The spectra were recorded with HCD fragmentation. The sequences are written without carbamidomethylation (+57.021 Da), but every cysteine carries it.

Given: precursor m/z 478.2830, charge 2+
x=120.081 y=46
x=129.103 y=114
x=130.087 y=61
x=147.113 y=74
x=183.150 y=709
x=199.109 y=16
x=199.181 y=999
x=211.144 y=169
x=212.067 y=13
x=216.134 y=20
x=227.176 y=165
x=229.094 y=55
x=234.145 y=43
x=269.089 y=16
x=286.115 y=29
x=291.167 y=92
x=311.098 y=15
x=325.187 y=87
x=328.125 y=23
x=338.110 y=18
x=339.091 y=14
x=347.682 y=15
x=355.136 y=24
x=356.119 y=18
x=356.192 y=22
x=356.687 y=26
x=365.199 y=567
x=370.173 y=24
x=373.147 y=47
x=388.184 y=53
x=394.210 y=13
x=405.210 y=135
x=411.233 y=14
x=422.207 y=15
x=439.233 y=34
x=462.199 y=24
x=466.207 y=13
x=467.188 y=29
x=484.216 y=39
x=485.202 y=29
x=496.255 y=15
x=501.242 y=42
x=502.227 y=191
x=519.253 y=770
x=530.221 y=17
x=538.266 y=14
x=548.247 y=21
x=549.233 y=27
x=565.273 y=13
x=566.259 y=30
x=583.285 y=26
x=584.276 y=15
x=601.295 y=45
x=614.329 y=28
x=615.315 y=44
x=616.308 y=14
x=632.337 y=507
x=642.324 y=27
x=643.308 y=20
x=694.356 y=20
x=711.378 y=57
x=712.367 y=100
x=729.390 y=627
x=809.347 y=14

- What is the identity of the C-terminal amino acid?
  K = lysine.

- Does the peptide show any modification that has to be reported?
  Negative.

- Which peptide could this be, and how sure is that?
  LLPINNGSK
Certainty: 99%
Next best: none found

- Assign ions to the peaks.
  147.113,y1
234.145,y2
291.167,y3
405.210,y4
519.253,y5
632.337,y6
729.390,y7
365.199,y7++
227.176,b2
129.103,y1-H2O
130.087,y1-NH3
216.134,y2-H2O
388.184,y4-NH3
501.242,y5-H2O
502.227,y5-NH3
614.329,y6-H2O
615.315,y6-NH3
711.378,y7-H2O
712.367,y7-NH3
356.192,y7-H2O++
356.687,y7-NH3++
199.181,a2
183.150,int. LP-CO
211.144,int. LP
229.094,int. NN
286.115,int. NNG
325.187,int. PIN
373.147,int. NNGS
439.233,int. PINN
496.255,int. PINNG
583.285,int. PINNGS

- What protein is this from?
  Sorting nexin-1 (SNX1, Q13596), residues 65 to 73.

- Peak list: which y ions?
  y1, y2, y3, y4, y5, y6 and y7.